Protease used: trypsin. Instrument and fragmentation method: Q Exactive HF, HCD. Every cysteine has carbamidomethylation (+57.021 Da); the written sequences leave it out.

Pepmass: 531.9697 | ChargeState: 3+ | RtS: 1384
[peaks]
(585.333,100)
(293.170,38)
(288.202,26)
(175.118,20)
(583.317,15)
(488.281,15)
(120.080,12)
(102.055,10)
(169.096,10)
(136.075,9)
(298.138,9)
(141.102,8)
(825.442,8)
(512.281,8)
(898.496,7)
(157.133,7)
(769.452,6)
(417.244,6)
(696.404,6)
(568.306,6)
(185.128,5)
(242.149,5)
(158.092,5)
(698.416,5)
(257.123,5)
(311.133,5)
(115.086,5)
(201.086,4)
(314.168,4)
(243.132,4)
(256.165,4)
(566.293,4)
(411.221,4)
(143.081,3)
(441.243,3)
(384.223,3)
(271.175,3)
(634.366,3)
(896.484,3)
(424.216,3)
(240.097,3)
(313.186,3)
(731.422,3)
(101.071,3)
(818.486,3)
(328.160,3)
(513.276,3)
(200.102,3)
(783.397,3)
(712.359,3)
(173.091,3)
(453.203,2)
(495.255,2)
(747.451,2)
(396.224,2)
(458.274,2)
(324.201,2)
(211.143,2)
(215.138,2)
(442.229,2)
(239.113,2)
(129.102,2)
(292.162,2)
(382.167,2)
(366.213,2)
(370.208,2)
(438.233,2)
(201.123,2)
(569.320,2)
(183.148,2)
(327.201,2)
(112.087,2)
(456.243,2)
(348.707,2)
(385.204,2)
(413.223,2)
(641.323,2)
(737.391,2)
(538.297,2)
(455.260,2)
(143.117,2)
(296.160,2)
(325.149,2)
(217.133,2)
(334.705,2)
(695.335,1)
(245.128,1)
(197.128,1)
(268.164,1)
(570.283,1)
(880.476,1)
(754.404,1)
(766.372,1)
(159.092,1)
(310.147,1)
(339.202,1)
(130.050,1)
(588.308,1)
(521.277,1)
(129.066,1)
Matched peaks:
175.12,y1 +R
288.20,y2 +L
417.24,y3 +E
488.28,y4 +A
585.33,y5 +P
293.17,y5++
698.42,y6 +L
769.45,y7 +A
898.50,y8 +E
143.08,b2 +AA
256.17,b3 +I
384.22,b4 +Q
512.28,b5 +Q
583.32,b6 +A
696.40,b7 +I
825.44,b8 +E
896.48,b9 +A
158.09,y1-NH3
271.18,y2-NH3
568.31,y5-NH3
366.21,b4-H2O
495.26,b5-NH3
566.29,b6-NH3
115.09,a2
141.10,internal PA-CO
157.13,internal AI-CO
169.10,internal PA
173.09,internal EA-CO
183.15,internal LP-CO
185.13,internal AI
200.10,internal QA
201.09,internal EA
211.14,internal LP
215.14,internal IE-CO
242.15,internal IQ
243.13,internal IE
257.12,internal QQ
296.16,internal AIE-H2O
298.14,internal PAE
313.19,internal AIQ
314.17,internal AIE
328.16,internal QQA
370.21,internal IQQ
385.20,internal AIEA
411.22,internal EALP
441.24,internal AIQQ
442.23,internal QAIE
101.07,immonium Q
102.06,immonium E
112.09,immonium R-NH3
Peptide: AAIQQAIEALPAELR - very high
PTMs: none | Chemical formula: C70H120N20O22 | Mass error: -0.8 ppm | Bond coverage: 13 of 14 | Precursor neutral mass: 1592.887 Da